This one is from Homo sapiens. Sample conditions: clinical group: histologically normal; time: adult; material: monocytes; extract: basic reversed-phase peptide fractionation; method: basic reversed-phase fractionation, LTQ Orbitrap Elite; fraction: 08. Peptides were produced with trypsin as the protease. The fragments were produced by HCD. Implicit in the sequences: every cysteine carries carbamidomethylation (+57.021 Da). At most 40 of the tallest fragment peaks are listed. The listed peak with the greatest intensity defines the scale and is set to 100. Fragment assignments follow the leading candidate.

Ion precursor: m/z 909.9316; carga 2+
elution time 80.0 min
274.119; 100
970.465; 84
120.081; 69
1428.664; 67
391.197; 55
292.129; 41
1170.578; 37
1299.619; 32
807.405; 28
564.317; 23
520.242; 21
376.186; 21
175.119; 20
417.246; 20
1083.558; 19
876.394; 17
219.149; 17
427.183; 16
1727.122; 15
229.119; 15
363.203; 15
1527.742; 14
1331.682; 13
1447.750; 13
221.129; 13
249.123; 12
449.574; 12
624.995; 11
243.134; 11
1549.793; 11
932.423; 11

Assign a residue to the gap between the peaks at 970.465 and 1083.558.
Observed difference: 113.093. Matching residue: leucine or isoleucine (L/I). Residue mass: 113.084.

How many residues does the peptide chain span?
14 amino acid residues.

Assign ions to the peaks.
274.119	b2-18
970.465	y7
120.081	Imm-F
1428.664	y11
391.197	b3
292.129	b2
1170.578	y9
1299.619	y10
807.405	y6
564.317	y4
520.242	b4
376.186	FVE internal
175.119	y1
417.246	y3
1083.558	y8
229.119	VE internal
363.203	a3
1527.742	y12
243.134	LE internal

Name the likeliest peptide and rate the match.
[Carbamyl]-TFVEESIYNEFLER
ID confidence: near certain

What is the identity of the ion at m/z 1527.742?
m/z 1527.742 corresponds to y12, i.e. the last 12 residues (VEESIYNEFLER), charge 1+.

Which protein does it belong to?
Aldehyde dehydrogenase X, mitochondrial (ALDH1B1, P30837), residues 325 to 338.